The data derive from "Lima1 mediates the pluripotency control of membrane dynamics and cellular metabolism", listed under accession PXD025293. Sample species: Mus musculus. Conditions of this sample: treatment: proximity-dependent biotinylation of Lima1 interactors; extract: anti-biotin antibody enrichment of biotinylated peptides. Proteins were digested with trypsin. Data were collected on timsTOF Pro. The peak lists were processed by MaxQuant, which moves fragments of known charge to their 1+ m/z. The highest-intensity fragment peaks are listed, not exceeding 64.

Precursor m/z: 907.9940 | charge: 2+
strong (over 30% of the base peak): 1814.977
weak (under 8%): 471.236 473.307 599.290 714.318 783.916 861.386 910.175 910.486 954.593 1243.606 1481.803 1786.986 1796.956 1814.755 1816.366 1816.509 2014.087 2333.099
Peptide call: YGLHQDFPSVVVVGLGK
Assignment confidence: 0.90
Modified residues: none
Precursor mass error: +0.4 ppm
Bond coverage: 7 of 16
Protein: Cytosol aminopeptidase (Lap3, Q9CPY7)
Position in protein: 87-103
Taxon: Mus musculus
Measured neutral mass: 1813.973 Da
What each peak is: 471.236: b4, 473.307: y5, 599.290: b5, 714.318: b6, 861.386: b7, 954.593: y10, 1243.606: b11, 1481.803: y14, 1814.977: prec